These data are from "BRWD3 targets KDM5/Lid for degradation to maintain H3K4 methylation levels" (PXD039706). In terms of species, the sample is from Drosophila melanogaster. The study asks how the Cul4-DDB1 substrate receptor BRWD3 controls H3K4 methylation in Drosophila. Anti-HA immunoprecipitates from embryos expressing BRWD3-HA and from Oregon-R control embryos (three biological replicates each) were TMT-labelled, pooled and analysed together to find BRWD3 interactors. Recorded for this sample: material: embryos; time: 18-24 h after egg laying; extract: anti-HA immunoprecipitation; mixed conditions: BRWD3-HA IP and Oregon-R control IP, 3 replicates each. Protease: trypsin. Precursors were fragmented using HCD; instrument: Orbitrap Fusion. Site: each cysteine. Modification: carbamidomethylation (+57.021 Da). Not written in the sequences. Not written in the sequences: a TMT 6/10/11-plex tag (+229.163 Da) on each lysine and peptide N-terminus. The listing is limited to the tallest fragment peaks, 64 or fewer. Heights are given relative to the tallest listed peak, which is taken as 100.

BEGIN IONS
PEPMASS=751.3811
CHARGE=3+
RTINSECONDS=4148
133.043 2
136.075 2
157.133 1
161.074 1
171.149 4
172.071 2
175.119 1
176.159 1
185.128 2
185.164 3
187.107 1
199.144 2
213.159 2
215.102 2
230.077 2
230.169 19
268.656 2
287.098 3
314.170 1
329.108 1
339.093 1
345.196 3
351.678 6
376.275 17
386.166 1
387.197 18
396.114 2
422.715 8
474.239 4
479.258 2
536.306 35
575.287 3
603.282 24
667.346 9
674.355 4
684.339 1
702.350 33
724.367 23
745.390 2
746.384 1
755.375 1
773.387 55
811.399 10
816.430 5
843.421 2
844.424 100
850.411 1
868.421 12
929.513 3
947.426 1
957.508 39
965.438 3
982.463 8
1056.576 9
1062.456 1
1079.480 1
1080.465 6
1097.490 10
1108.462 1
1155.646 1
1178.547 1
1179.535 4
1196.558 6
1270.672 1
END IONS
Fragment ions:
376.28,y1
536.31,y2
268.66,y2++
667.35,y3
724.37,y4
811.40,y5
868.42,y6
982.46,y7
1097.49,y8
1196.56,y9
345.20,b1
474.24,b2
603.28,b3
702.35,b4
773.39,b5
844.42,b6
957.51,b7
1056.58,b8
1155.65,b9
1270.67,b10
850.41,y6-H2O
965.44,y7-NH3
1079.48,y8-H2O
1080.47,y8-NH3
1178.55,y9-H2O
1179.54,y9-NH3
816.43,y14-H2O++
684.34,b4-H2O
755.38,b5-H2O
575.29,a3
674.36,a4
745.39,a5
929.51,a7
157.13,AL-CO internal
171.15,VV-CO internal
172.07,NG internal
185.13,AL internal
185.16,LV-CO internal
187.11,VD-CO internal
199.14,VV internal
213.16,LV internal
215.10,VD internal
230.08,DN internal
287.10,DNG internal
314.17,VVD internal
386.17,VDNG internal
133.04,immonium C(cam)
230.17,whole tag
Potential peptides:
* DEEVAALVVDNGSGMCK (99%)
Modifications: only the fixed ones
Formula: C88[13C]8H160N22[15N]2O33S2
Monoisotopic mass: 2251.1230 Da
Precursor error: -0.7 ppm
Intensity explained: 91%
Cleavages seen: 16 of 16
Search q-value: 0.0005
Neutral mass: 2251.121 Da
Order taken from the database: none